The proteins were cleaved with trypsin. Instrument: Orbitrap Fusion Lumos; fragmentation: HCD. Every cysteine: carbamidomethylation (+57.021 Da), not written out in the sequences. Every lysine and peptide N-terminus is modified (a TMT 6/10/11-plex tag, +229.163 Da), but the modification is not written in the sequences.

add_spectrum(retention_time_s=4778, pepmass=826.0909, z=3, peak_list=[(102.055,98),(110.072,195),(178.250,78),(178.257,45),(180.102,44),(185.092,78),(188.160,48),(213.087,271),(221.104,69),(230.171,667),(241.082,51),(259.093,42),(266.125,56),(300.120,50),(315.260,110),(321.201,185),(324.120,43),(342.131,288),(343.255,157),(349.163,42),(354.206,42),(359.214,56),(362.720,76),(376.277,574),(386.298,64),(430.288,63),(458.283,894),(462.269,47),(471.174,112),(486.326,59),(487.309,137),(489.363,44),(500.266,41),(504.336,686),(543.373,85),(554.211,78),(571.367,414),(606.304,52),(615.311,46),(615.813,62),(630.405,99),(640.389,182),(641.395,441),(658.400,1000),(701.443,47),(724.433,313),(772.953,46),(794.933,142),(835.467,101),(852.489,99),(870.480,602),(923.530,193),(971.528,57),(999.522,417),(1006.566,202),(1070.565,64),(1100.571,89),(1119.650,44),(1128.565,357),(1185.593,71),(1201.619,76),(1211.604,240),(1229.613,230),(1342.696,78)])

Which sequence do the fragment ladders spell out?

Taking the precursor at m/z 826.0909 with its charge of 3+, we get a neutral mass of 2475.251 Da.

y fragments, read from the C-terminus, starting with one water and one proton (19.018):
y1 376.277: +357.259 = K(+229.16)
y2 504.336: +128.059 = Q
y3 641.395: +137.059 = H
How far from the last y ion to MH+? 1834.86 = a stretch that the mass alone does not identify

b fragments, read from the N-terminus, starting with one proton (1.007):
b1 343.255: +342.248 = L/I with the terminal +229.16
b2 458.283: +115.028 = D
b3 571.367: +113.084 = L/I
b4 658.400: +87.033 = S
b6 870.480: +212.080 = a gap consistent with D + P
b7 999.522: +129.042 = E
b8 1128.565: +129.043 = E
b9 1229.613: +101.048 = T
b10 1342.696: +113.083 = L/I

Between the cleavages of b 1342.696 and y 641.395, by the precursor mass: 493.17 = a stretch that the mass alone does not identify

Partial sequence: LDLS[212.080 Da]EETL[493.17 Da]HQK. Leu and Ile weigh the same, so both are written L.

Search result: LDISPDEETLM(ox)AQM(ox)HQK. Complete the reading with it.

212.080: PD, 212.080 by calculation
493.17: M(ox)AQM(ox), 493.166 by calculation
Its calculated mass is 2475.239 Da, and the precursor gives 2475.251.

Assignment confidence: 0.99
Peak identities: Imm-E (102.055); Imm-H (110.072); int(SP) (185.092); int(PD) (213.087); intact tag (230.171); int(EE-H2O) (241.082); int(EE) (259.093); int(HQ) (266.125); int(SPD) (300.120); a1 (315.260); y3(2+) (321.201); int(PDE-H2O) (324.120); int(PDE) (342.131); b1 (343.255); y1 (376.277); a2 (430.288); b2 (458.283); int(PDEE) (471.174); y2-H2O (486.326); y2-NH3 (487.309); y2 (504.336); a3 (543.373); b3 (571.367); y8-NH3(2+) (615.813); a4 (630.405); b4-H2O (640.389); y3 (641.395); b4 (658.400); y4-CH4SO (724.433); y5-CH4SO (852.489); b6 (870.480); y6-CH4SO (923.530); a7 (971.528); b7 (999.522); y7-CH4SO (1070.565); a8 (1100.571); b8 (1128.565); a9 (1201.619); b9-H2O (1211.604); b9 (1229.613); b10 (1342.696)